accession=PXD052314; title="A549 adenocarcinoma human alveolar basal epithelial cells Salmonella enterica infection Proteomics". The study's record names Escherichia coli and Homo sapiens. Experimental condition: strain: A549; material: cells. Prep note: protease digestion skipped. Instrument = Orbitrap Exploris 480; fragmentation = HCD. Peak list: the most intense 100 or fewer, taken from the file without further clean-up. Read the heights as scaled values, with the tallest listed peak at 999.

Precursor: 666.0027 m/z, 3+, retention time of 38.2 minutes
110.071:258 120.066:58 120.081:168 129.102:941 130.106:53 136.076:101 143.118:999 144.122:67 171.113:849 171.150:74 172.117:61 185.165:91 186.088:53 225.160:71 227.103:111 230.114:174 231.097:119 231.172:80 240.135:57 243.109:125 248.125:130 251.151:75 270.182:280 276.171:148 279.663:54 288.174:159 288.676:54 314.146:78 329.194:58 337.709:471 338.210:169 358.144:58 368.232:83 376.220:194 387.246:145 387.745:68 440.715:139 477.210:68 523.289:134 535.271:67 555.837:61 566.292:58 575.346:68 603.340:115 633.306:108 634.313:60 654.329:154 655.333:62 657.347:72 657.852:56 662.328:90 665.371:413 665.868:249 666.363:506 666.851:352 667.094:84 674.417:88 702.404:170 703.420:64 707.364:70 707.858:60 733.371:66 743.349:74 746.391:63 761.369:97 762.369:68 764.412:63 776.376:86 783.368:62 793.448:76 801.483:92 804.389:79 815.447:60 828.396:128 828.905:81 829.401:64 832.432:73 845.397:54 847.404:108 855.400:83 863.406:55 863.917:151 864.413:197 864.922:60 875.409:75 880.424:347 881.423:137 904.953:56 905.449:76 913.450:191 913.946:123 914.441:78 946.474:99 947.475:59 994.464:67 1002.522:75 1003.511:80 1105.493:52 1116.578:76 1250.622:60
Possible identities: {"AVVANQYKQNPEMFKQT": 0.99}
Modified residues: none | Elemental formula: C88H138N24O27S | Precursor mass error: -1.1 ppm | Explained intensity: 50% | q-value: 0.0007 | Protein match: Ubiquitin-conjugating enzyme E2 K (UBE2K, P61086) | Position in protein: 128-144
Ions assigned: y1 at 120.066, Imm-F at 120.081, Imm-Y at 136.076, a2 at 143.118, a2 iso1 at 144.122, b2 at 171.113, b2 iso1 at 172.117, int. AN at 186.088, int. PE at 227.103, y2-18 at 230.114, y2-17 at 231.097, int. NQ at 243.109, y2 at 248.125, b3 at 270.182, int. FK at 276.171, int. ANQ at 314.146, int. PEM at 358.144, y3 at 376.220, y7^2+ at 440.715, int. ANQY at 477.210, y4 at 523.289, int. MFKQ at 535.271, b6-17 at 566.292, int. PEMFK at 633.306, int. PEMFK iso1 at 634.313, y5 at 654.329, y5 iso1 at 655.333, b7 at 746.391, int. PEMFKQ at 761.369, int. PEMFKQ iso1 at 762.369, y6 at 783.368, y13^2+ at 828.396, y13^2+ iso1 at 828.905, y13^2+ iso2 at 829.401, y14-17^2+ at 855.400, y7-17 at 863.406, y14^2+ at 863.917, y14^2+ iso1 at 864.413, y14^2+ iso2 at 864.922, y7 at 880.424, y7 iso1 at 881.423, y15^2+ at 913.450, y15^2+ iso1 at 913.946, y15^2+ iso2 at 914.441, y8 at 994.464, y9-17 at 1105.493, b10 at 1116.578, y10 at 1250.622